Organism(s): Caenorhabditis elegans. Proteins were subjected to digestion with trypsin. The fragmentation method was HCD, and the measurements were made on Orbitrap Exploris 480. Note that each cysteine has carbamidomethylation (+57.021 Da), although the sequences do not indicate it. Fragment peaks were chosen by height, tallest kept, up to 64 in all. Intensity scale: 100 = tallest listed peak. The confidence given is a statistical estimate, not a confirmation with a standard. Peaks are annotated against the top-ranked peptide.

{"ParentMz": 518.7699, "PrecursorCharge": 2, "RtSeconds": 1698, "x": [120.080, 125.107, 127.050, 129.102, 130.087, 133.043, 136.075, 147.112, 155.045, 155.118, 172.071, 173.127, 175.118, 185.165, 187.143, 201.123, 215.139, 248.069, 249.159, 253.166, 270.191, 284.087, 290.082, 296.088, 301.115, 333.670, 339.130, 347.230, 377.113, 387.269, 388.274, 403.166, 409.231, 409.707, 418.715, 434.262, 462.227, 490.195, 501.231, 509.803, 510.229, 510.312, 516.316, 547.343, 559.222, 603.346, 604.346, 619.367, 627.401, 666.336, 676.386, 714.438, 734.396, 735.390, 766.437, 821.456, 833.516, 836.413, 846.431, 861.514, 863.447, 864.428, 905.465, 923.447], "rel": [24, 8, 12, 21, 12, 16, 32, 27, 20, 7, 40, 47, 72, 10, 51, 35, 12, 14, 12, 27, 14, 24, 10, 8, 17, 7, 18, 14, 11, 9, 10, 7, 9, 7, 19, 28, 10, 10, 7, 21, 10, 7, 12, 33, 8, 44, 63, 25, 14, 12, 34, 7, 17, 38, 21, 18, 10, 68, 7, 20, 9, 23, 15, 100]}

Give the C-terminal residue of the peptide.
Lysine (K).

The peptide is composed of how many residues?
9 residues.

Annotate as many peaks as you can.
y1-H2O (129.102), y1-NH3 (130.087), imm. C(cam) (133.043), y1 (147.112), a2 (173.127), b2 (201.123), y3 (347.230), internal-SCE (377.113), internal-CEL (403.166), y7-H2O(2+) (409.707), y7(2+) (418.715), y4 (434.262), y8(2+) (462.227), b4 (490.195), y5 (547.343), y6 (676.386), y7 (836.413), y8 (923.447)

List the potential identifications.
LSCELSSLK
Match confidence: very high
Runners-up: none found